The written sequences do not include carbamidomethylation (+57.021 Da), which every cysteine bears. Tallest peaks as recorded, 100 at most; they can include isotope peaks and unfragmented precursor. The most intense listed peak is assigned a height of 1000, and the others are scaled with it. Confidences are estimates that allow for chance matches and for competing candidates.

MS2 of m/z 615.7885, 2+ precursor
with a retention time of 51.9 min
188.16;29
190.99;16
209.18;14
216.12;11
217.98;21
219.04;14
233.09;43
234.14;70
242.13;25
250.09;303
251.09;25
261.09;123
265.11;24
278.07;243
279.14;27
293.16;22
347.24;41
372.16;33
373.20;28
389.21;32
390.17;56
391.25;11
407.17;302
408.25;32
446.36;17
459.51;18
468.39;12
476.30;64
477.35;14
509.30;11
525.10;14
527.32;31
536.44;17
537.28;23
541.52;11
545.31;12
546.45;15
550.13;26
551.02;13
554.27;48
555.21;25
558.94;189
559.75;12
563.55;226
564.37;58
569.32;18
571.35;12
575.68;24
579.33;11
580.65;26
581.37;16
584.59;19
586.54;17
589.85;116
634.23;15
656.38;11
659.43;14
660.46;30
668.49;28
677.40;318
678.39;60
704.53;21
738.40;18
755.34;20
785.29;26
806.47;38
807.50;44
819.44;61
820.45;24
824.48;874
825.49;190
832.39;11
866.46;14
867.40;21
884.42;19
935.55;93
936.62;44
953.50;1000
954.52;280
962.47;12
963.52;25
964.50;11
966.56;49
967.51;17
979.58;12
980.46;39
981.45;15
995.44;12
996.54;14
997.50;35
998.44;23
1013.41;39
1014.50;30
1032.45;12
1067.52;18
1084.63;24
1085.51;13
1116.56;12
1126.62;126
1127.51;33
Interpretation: NYEFNSEISK
Estimated probability: 0.99
Mods: none
Chemical formula: C54H79N13O20
Calculated mass: 1229.5564 Da
Mass error: +4.9 ppm
Cleavages seen: 8 of 9
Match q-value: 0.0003
Observed mass: 1229.562 Da
Stretches of unproven order: N5-S6
Assigned peaks:
y2: 234.14
a2: 250.09
b2-NH3: 261.09
b2: 278.07
y3: 347.24
b3-H2O: 389.21
b3-NH3: 390.17
b3-NH3 isotope: 391.25
b3: 407.17
b3 isotope: 408.25
y4: 476.30
y4 isotope: 477.35
b4-NH3: 537.28
b4: 554.27
y9++: 558.94
y6: 677.40
y6 isotope: 678.39
b6: 755.34
y7-H2O: 806.47
y7-NH3: 807.50
y7: 824.48
y7 isotope: 825.49
b7-NH3: 867.40
y8-H2O: 935.55
y8-H2O isotope: 936.62
y8: 953.50
y8 isotope: 954.52
b8-NH3: 980.46
b8-NH3 isotope: 981.45
b8: 997.50
b8 isotope: 998.44
b9: 1084.63
b9 isotope: 1085.51

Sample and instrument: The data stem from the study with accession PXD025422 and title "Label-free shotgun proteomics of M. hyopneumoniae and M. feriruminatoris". Species listed for the study: Mesomycoplasma hyopneumoniae 232 and Mycoplasma feriruminatoris. The sample: strain: 232; material: cells; medium: Hayflick medium without glucose with 0.5% sodium pyruvate; time: 48 h growth. enzyme=trypsin. Recorded with CID fragmentation (instrument: LTQ Orbitrap Velos). MS2 resolution: low (0.5 m/z tolerance).